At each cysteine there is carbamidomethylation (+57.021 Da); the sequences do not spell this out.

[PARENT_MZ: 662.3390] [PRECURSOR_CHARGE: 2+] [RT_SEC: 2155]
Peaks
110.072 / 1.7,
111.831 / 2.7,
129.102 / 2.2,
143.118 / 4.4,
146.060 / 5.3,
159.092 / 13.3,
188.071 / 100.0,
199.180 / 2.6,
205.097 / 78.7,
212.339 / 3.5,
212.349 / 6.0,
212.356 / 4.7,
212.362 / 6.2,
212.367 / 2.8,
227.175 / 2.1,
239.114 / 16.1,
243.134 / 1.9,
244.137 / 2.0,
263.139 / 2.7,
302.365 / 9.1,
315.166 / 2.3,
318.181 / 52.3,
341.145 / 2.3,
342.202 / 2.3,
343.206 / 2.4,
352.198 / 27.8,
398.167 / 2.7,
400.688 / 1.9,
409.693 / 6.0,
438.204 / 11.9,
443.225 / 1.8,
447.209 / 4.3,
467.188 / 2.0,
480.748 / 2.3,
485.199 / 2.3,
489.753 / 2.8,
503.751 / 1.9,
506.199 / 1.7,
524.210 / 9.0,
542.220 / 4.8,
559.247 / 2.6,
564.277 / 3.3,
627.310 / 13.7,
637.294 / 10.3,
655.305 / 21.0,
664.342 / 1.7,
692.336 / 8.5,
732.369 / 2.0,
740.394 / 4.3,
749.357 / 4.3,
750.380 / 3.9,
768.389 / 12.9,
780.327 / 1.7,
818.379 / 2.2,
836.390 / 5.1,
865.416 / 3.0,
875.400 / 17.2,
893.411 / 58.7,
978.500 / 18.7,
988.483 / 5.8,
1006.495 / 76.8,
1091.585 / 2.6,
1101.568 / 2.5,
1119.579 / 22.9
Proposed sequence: THIPDGAGSGIIW
Reliability: 0.99
Mods: none | Mass error: +1.2 ppm | Explained intensity: 64% | Peptide ends: one end was not made by the enzyme | Order not shown by the fragments: T1-H2, P4-D5, G6-A7
Peak assignments: 205.097 (y1), 318.181 (y2), 239.114 (b2), 352.198 (b3), 564.277 (b5), 692.336 (b7), 749.357 (b8), 836.390 (b9), 893.411 (b10), 447.209 (b10^2), 1006.495 (b11), 503.751 (b11^2), 1119.579 (b12), 818.379 (b9-H2O), 409.693 (b9-H2O^2), 875.400 (b10-H2O), 438.204 (b10-H2O^2), 988.483 (b11-H2O), 1101.568 (b12-H2O), 664.342 (a7), 865.416 (a10), 978.500 (a11), 1091.585 (a12), 199.180 (II-CO internal), 227.175 (II internal), 315.166 (GSGI internal), 341.145 (PDGA internal), 398.167 (PDGAG internal), 485.199 (PDGAGS internal), 110.072 (imm H), 159.092 (imm W)

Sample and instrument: The sample was sourced from Legionella pneumophila. Cleavage enzyme: trypsin. Tandem mass spectra were obtained on Q Exactive by means of HCD fragmentation.